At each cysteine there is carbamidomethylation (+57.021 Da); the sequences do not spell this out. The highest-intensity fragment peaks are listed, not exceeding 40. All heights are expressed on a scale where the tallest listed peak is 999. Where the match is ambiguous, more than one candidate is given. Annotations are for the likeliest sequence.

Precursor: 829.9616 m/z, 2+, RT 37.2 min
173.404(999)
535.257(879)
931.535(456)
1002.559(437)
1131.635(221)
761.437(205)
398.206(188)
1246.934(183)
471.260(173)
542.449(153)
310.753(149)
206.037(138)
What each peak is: y5 535.257 | y7 761.437 | y9 931.535 | y10 1002.559 | b5-H2O 398.206 | int. LLPM[Oxidation] 471.260
Best hit: GISGTIQAGILLPM[Oxidation]SGK (prob. 90%)
Cleavages seen: 4 of 16; Order taken from the database: G1-Q7, G9-I10, P13-K17

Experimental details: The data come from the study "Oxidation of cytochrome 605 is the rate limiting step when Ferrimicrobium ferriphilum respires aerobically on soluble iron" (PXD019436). Species sampled: Ferrimicrobium acidiphilum DSM 19497. Experimental condition: strain: DSM 19497; material: cells. Proteins were digested with trypsin. Mass spectrometer Orbitrap Fusion, fragmentation HCD.